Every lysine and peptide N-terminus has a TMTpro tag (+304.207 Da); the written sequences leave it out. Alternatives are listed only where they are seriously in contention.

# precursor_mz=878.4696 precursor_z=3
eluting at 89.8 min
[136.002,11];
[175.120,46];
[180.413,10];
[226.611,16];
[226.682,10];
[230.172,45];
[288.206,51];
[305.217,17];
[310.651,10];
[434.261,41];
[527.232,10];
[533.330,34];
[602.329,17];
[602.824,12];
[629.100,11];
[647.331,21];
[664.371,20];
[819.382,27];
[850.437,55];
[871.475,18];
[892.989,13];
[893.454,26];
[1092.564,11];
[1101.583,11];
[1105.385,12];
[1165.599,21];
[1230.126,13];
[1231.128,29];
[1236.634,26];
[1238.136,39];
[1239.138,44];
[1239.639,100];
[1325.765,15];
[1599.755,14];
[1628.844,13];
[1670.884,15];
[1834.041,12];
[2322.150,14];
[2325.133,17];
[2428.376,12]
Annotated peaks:
175.120 y1 +R
288.206 y2 +L
602.329 y5 +NAE
893.454 y7 +YQ
1325.765 y8 +K
1670.884 y11 +EES
434.261 b1 +E
533.330 b2 +V
664.371 b3 +M
850.437 b5 +AD
1092.564 b7 +LE
305.217 whole tag
ID: EVMADLEESKYQNAELR (confidence 0.99)
Bonds covered: 11 of 16
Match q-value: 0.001
Protein: AMP deaminase 2 (Ampd2, Q9DBT5)
Position in protein: 470-486
Species: Mus musculus
Observed mass: 2632.387 Da
Stretches of unproven order: A4-D5, E8-S9, Y11-Q12, N13-E15

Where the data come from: The sample is from Mus musculus. Conditions of this sample: run type: fraction series; material: cerebellum; fraction: 54. Digestion: trypsin. Spectra were acquired by HCD fragmentation; the instrument was Orbitrap Exploris 480.